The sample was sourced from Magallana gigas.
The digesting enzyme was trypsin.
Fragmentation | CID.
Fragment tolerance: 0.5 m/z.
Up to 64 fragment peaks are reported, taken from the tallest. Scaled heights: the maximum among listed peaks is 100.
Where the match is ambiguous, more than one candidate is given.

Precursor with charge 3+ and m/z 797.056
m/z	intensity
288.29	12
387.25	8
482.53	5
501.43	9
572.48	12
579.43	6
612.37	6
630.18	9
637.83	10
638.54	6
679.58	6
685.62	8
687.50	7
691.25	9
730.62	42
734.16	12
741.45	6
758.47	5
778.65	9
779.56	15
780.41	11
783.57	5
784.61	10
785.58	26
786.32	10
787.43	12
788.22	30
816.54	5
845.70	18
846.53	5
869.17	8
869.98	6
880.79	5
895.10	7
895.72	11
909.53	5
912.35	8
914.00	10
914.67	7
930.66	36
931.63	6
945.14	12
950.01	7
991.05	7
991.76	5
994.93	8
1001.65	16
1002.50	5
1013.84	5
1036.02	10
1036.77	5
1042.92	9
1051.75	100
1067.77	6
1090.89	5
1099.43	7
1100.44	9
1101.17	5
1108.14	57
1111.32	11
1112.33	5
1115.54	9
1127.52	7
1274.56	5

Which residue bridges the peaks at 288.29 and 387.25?
That is a gap of 98.96, so it matches valine (V) (residue mass 99.07).

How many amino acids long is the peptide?
Residues: 21.

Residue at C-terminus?
R, arginine.

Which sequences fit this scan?
#1 [+42.0106]-M[+15.9949]EPTLKPASNFNAENDANVLR, confident

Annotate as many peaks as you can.
y2 at 288.29, y3 at 387.25, y4 at 501.43, y5 at 572.48, y6 at 687.50, y8 at 930.66, y9 at 1001.65, y10 at 1115.54, y15²⁺ at 816.54, y16²⁺ at 880.79, y19²⁺ at 1036.02, y19³⁺ at 691.25, y20³⁺ at 734.16, b6 at 758.47, b10 at 1127.52, b11²⁺ at 637.83, b13²⁺ at 730.62, b17²⁺ at 945.14, b19²⁺ at 1051.75, b20²⁺ at 1108.14, y7-H2O at 783.57, b5-H2O at 612.37, b6-NH3 at 741.45, y8 isotope at 931.63, y9 isotope at 1002.50

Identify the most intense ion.
The signal at m/z 1051.75 corresponds to b19²⁺, namely the first 19 residues (MEPTLKPASNFNAENDANV), charge 2+.

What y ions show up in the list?
y2, y3, y4, y5, y6, y8, y9, y10, y15, y16, y19 and y20.